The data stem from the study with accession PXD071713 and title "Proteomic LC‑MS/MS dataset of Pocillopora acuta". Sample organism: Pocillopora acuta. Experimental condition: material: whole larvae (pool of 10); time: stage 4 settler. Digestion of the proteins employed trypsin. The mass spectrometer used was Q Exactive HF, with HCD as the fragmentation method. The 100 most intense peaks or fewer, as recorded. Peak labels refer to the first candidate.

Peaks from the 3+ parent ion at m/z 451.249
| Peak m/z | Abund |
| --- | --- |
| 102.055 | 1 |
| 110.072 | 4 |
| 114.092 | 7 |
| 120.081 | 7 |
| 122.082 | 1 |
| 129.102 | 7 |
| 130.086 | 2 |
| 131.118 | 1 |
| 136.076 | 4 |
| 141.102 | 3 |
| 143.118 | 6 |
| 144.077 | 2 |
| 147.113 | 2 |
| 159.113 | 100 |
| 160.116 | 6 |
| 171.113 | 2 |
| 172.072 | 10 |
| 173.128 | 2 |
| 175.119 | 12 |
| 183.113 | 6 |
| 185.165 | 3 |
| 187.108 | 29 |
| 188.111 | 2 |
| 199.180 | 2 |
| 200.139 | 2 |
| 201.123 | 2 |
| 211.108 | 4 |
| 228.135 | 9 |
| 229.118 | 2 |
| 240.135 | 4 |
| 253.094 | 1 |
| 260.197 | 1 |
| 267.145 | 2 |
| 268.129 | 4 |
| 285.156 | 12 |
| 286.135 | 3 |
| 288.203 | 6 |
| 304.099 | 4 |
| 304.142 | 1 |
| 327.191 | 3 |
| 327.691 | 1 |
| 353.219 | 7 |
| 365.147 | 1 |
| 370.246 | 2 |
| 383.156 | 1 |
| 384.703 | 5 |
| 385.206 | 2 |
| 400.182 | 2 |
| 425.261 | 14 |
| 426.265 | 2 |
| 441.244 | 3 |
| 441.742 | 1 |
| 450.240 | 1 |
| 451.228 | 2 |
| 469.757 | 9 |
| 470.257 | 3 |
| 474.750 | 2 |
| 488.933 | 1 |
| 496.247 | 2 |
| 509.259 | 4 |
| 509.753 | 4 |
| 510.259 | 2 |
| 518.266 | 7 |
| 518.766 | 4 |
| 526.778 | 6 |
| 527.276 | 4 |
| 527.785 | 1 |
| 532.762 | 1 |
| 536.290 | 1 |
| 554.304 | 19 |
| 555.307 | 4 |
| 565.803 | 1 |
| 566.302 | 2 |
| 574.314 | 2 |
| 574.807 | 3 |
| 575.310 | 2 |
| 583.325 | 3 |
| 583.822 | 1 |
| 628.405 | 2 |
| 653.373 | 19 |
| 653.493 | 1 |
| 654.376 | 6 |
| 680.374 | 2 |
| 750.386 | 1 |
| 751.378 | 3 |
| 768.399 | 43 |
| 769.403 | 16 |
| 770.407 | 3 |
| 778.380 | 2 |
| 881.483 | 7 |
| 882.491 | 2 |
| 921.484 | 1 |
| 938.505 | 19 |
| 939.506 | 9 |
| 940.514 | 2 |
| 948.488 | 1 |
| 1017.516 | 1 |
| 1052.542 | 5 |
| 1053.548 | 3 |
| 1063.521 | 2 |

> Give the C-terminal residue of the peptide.
Arginine, i.e. R.

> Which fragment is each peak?
y1 (175.119), y2 (288.203), y3 (425.261), y4 (554.304), y5 (653.373), y5++ (327.191), y6 (768.399), y6++ (384.703), y7 (881.483), y7++ (441.244), y8 (938.505), y8++ (469.757), y9 (1052.542), y9++ (526.778), y10++ (583.325), b2 (187.108), y4-H2O (536.290), y6-H2O (750.386), y6-NH3 (751.378), y8-NH3 (921.484), y9-NH3++ (518.266), y10-H2O++ (574.314), y10-NH3++ (574.807), a2 (159.113), int. GL-CO (143.118), int. NG-CO (144.077), int. GL (171.113), int. NG (172.072), int. LN-CO (200.139), int. LD-CO (201.123), int. LN (228.135), int. LD (229.118), int. LNG (285.156), int. GLDV (385.206), int. NGLD (400.182), E immonium (102.055), H immonium (110.072), a2 iso1 (160.116), b2 iso1 (188.111), y5++ iso1 (327.691), y3 iso1 (426.265), y7++ iso1 (441.742), y8++ iso1 (470.257), y9-NH3++ iso1 (518.766), y9++ iso1 (527.276), y4 iso1 (555.307), y10-NH3++ iso1 (575.310), y10++ iso1 (583.822), y5 iso1 (654.376), y6 iso1 (769.403), y6 iso2 (770.407), y7 iso1 (882.491), y8 iso1 (939.506), y8 iso2 (940.514), y9 iso1 (1053.548)

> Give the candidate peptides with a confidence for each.
SVLNGLDVEHIR, 99%

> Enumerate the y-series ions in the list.
y1, y2, y3, y4, y5, y6, y7, y8, y9 and y10.